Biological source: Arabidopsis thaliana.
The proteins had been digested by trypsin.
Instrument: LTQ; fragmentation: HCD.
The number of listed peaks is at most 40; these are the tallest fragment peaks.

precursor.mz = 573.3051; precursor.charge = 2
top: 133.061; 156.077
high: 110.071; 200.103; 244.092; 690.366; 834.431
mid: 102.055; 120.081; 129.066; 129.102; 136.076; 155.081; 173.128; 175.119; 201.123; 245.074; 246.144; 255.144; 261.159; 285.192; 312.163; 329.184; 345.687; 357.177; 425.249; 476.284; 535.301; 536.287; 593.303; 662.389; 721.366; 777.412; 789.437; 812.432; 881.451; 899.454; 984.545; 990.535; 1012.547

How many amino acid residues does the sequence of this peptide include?
11 residues.

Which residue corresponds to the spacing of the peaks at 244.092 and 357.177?
The spacing of 113.085 matches leucine or isoleucine (L/I), whose residue mass is 113.084.

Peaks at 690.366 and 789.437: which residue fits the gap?
Here the gap is 99.071, a match for valine (V) with its residue mass of 99.068.

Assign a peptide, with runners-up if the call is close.
AGDLVHQIGVH
Estimated confidence: 99%
Other candidates: none

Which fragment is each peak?
H immonium 110.071
b2 129.066
y1 156.077
b3 244.092
y2 255.144
y3 312.163
a4 329.184
y6++ 345.687
b4 357.177
y4 425.249
y5-NH3 536.287
b6 593.303
y6 690.366
b7 721.366
y7 789.437
b10 990.535

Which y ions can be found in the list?
y1, y2, y3, y4, y6 and y7.